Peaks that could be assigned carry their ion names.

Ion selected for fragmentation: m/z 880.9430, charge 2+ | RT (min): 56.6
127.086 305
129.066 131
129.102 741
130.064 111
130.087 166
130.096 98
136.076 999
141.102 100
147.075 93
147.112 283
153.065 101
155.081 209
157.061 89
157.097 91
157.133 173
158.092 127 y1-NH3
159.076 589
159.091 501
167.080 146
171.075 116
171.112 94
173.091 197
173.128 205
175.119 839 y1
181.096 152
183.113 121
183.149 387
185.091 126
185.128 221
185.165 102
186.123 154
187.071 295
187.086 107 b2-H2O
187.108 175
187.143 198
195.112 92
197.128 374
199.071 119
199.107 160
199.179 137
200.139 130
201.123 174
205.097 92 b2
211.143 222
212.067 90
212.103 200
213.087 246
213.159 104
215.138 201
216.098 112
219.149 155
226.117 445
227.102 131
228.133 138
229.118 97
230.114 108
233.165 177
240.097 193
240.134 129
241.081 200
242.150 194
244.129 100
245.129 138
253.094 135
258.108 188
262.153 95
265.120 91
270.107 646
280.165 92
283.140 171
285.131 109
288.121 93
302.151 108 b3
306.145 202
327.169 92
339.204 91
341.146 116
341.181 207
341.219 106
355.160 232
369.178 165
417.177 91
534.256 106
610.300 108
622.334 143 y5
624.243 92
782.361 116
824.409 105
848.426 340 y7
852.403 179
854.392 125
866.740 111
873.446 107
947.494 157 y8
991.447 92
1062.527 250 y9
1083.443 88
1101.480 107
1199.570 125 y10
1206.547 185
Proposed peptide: GFPLFHDVPENVSFR (0.90)
Monoisotopic mass: 1759.8682 Da
Matched intensity: 12%
Bonds covered: 8 of 14
Precursor neutral mass: 1759.871 Da

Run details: The protein sample was treated with trypsin for digestion. Fragmentation | HCD.